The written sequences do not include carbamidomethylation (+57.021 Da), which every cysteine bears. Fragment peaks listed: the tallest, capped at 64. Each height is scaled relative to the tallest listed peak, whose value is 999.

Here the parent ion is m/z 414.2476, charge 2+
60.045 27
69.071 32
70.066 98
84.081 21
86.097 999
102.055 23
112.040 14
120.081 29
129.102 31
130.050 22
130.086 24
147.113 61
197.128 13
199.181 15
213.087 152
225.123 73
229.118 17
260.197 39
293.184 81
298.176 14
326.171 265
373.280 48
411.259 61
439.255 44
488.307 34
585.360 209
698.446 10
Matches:
- [Acetyl]-SIPDLIK - 75%
- [Acetyl]-SLPDILK - 20%
- [Acetyl]-SLPDLLK - 5%
The I/L forms fit the peaks equally well.
Measured neutral mass: 826.481 Da
Ion assignments (best match): 60.045 [imm(S)], 70.066 [imm(P)], 84.081 [imm(K-NH3)], 86.097 [imm(L/I)], 102.055 [a1], 129.102 [y1-H2O], 130.050 [b1], 130.086 [y1-NH3], 147.113 [y1], 213.087 [int. PD], 225.123 [b2-H2O], 229.118 [int. DL], 260.197 [y2], 293.184 [y5++], 326.171 [int. IPD], 373.280 [y3], 439.255 [int. IPDL], 488.307 [y4], 585.360 [y5], 698.446 [y6]

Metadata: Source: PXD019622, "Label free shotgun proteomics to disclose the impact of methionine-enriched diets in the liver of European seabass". Sample source (organism): Dicentrarchus labrax. Protease used: trypsin. The spectra were recorded on Q Exactive.